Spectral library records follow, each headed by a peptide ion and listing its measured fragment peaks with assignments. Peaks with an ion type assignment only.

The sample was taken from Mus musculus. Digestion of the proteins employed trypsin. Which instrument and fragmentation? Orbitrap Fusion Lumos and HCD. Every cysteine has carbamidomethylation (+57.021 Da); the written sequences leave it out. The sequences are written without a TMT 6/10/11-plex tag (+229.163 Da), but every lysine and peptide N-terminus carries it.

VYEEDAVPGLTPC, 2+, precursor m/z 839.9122
136.076;21 Imm-Y
155.081;12 int. PG
169.133;11 int. VP-CO
171.113;4 int. AV
179.048;29 y1+
181.097;5 int. TP-H2O
197.128;6 int. VP
199.107;5 int. TP
230.170;39 intact tag
268.165;11 int. AVP
272.160;3 int. GLT
276.101;69 y2+
301.243;7 a1+
325.187;3 int. AVPG
329.238;19 b1+
369.212;7 int. PGLT
377.149;7 y3+
492.302;8 b2+
593.349;4 a3+
621.344;12 b3+
750.385;8 b4+
847.398;6 b5-H2O+
865.413;100 b5+
908.455;11 a6+
936.450;55 b6+
1007.521;8 a7+
1035.518;18 b7+
Confidence in the match: 99%

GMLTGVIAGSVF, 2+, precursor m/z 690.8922
120.081;5 Imm-F
166.086;3 y1+
185.128;3 int. IA
187.144;3 int. LT-CO
197.128;4 int. LT-H2O
198.087;5 int. AGS-H2O
215.139;4 int. LT
216.098;3 int. AGS
230.170;12 intact tag
242.150;4 int. IAG
265.154;3 y2+
287.192;2 b1+
390.236;3 a2+
418.232;10 b2+
503.322;2 a3+
531.316;9 b3+
614.354;2 b4-H2O+
632.364;13 b4+
671.373;3 b5-H2O+
760.458;26 a6+
788.453;100 b6+
901.537;19 b7+
972.577;5 b8+
1029.596;5 b9+
1098.616;13 b10-H2O+
Confidence in the match: 99%